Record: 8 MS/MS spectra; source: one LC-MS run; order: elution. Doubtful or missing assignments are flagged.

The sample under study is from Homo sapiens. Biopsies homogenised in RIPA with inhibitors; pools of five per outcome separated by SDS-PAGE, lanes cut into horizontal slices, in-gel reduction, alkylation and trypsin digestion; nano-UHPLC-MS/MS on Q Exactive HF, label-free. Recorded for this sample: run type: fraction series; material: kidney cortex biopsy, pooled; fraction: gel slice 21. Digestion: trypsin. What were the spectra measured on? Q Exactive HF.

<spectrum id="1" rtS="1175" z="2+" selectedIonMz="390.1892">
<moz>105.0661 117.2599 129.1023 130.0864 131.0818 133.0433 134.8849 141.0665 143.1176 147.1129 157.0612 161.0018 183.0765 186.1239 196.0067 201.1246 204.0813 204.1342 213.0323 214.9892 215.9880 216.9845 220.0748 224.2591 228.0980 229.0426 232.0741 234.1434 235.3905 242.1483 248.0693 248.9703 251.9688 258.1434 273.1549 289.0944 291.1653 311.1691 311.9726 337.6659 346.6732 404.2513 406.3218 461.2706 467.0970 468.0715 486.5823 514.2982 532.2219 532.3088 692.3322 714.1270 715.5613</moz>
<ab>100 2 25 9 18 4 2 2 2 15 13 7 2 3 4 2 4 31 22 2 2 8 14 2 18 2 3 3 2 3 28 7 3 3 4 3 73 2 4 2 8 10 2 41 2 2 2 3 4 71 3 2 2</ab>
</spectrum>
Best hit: SC[+57.0215]AGISGK (very high, 99%)
PTMs: carbamidomethylation on C2 | Measured neutral mass: 778.364 Da | Residues the ladder does not order: none
Ions assigned:
129.1023	y1-H2O
130.0864	y1-NH3
133.0433	imm. C(cam)
147.1129	y1
186.1239	y2-H2O
201.1246	IS internal
204.0813	C[+57.0215]A-CO internal
204.1342	y2
220.0748	a2
232.0741	C[+57.0215]A internal
242.1483	AGI internal
248.0693	b2
258.1434	y6-NH3++
273.1549	y3-H2O
289.0944	C[+57.0215]AG internal
291.1653	y3
337.6659	y7-H2O++
346.6732	y7++
404.2513	y4
461.2706	y5
514.2982	y6-H2O
532.3088	y6
692.3322	y7

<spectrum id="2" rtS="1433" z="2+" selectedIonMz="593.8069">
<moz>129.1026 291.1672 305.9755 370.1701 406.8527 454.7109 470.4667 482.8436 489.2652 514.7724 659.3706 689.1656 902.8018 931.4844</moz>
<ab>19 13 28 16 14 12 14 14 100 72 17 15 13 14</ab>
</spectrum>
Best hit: ASPGSQAVPTSGK (high, 90%)
PTMs: none | Measured neutral mass: 1185.599 Da | Residues the ladder does not order: A1-S2, G4-Q6, A7-V8, P9-T10, S11-K13
Ions assigned:
129.1026	y1-H2O
291.1672	y3
370.1701	PGSQ internal
489.2652	y5
514.7724	y11++
659.3706	y7
931.4844	y10

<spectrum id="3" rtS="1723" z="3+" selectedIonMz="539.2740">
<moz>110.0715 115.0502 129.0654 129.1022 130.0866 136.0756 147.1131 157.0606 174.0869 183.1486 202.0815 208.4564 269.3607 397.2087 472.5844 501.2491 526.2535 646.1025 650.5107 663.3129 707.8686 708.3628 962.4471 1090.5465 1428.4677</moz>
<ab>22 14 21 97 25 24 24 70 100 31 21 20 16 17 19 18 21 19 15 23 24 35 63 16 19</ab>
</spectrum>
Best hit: NSPLNKAEVHESYK (very high, 99%)
PTMs: none | Measured neutral mass: 1614.800 Da | Residues the ladder does not order: N1-S2, P3-N5, A7-V9, S12-Y13
Ions assigned:
110.0715	imm. H
129.1022	y1-H2O
130.0866	y1-NH3
136.0756	imm. Y
147.1131	y1
174.0869	a2
202.0815	b2
397.2087	y3
526.2535	b5
663.3129	y5
707.8686	y12++
708.3628	b7-NH3
962.4471	y8
1090.5465	b10

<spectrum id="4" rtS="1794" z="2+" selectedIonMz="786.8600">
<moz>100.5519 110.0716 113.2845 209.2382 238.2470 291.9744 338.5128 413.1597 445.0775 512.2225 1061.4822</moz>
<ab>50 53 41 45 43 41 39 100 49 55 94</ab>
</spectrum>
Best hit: AGHM[+15.9949]VPSDQGDMALK (low, 60%); other (low, 40%)
Measured neutral mass: 1571.705 Da
Ions assigned:
110.0716	imm. H
413.1597	b4
512.2225	b5
1061.4822	y10

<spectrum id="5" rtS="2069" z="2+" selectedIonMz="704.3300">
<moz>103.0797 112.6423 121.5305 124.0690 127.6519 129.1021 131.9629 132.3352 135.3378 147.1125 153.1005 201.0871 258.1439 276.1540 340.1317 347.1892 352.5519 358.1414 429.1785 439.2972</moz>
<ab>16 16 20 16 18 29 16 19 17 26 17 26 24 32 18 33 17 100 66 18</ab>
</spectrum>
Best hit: unassigned
Measured neutral mass: 1406.645 Da

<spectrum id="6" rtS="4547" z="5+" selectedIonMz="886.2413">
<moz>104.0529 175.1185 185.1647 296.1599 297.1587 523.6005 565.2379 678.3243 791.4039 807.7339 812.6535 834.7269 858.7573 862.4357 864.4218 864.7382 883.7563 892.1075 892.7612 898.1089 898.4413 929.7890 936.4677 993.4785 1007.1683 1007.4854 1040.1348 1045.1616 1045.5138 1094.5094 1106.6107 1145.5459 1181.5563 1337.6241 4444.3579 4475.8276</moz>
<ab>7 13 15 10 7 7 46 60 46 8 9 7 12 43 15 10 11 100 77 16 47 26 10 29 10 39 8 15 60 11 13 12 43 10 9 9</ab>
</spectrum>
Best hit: VIC[+57.0215]EMKVEEEHTNAIGTLHGGLTATLVDNISTMALLC[+57.0215]TER (high, 90%)
PTMs: carbamidomethylation on C3 and carbamidomethylation on C37 | Measured neutral mass: 4426.170 Da | Residues the ladder does not order: V1-A24, L26-D28, S31-T32, C37-E39
Ions assigned:
104.0529	imm. M
175.1185	y1
185.1647	a2
565.2379	y4
678.3243	y5
791.4039	y6
862.4357	y7
864.4218	b24+++
898.1089	b25+++
898.4413	b25+++ isotope
993.4785	y8
1007.1683	b28+++
1045.1616	b29+++
1181.5563	y10

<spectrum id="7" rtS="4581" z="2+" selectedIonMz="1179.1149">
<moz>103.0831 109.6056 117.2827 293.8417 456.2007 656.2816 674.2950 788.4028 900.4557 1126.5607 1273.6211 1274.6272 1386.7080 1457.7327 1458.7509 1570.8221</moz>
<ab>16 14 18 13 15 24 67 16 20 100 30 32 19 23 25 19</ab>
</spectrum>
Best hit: DLSSAEAILALFPENFHQNLK (high, 90%)
PTMs: none | Measured neutral mass: 2356.215 Da | Residues the ladder does not order: D1-A7, P13-E14, N15-K21
Ions assigned:
456.2007	b5-H2O
656.2816	b7-H2O
674.2950	b7
900.4557	b9
1126.5607	y9
1273.6211	y10
1274.6272	y10 isotope
1386.7080	y11
1457.7327	b14
1570.8221	y13

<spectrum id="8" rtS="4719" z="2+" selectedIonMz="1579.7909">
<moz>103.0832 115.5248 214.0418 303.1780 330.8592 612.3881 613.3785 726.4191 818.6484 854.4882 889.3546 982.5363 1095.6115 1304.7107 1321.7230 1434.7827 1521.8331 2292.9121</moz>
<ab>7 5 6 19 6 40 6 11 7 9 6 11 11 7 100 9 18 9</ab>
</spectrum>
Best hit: LDLDNSGSLSVEEFMSLPELQQNPLVQR (high, 90%)
PTMs: none | Measured neutral mass: 3157.567 Da | Residues the ladder does not order: L1-M15, P18-E19, P24-V26, Q27-R28
Ions assigned:
303.1780	y2
612.3881	y5
726.4191	y6
854.4882	y7
982.5363	y8
1095.6115	y9
1304.7107	y11-NH3
1321.7230	y11
1434.7827	y12
1521.8331	y13